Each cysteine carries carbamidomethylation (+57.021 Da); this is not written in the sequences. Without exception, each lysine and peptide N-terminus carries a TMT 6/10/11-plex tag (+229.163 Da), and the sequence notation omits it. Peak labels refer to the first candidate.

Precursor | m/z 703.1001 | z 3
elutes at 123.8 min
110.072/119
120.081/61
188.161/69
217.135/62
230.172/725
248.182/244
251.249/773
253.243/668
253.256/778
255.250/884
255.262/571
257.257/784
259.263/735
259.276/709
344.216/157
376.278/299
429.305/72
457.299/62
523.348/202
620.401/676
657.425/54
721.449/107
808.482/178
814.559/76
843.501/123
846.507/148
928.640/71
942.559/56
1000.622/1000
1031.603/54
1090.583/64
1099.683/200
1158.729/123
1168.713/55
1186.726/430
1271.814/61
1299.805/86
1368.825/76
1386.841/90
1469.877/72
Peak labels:
376.278	y1 +K
523.348	y2 +F
620.401	y3 +P
721.449	y4 +T
808.482	y5 +S
344.216	b1 +N
457.299	b2 +L
814.559	b3 +K
1000.622	b5 +AD
1186.726	b7 +VS
1299.805	b8 +I
1386.841	b9 +S
1168.713	b7-H2O
1368.825	b9-H2O
1469.877	b10-H2O
429.305	a2
1158.729	a7
1271.814	a8
120.081	imm(F)
230.172	tag ion
What it could be:
1) NLKADVSISTPFK | 99%
Formula: C88[13C]12H166N19[15N]3O26
Monoisotopic mass: 2106.2657 Da
Share of listed intensity explained: 39%
Observed mass: 2106.278 Da

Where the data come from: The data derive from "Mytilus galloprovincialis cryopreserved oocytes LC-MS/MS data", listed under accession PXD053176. Origin (species): Mytilus galloprovincialis. The sample: material: oocytes; multiplexed conditions: seawater control, DMSO 1.5 M, ethylene glycol 1.5 M, each cryoprotectant with flash freezing or monitored slow freezing; fraction: 8. The enzyme used for digestion was trypsin. Source instrument: LTQ Orbitrap Elite.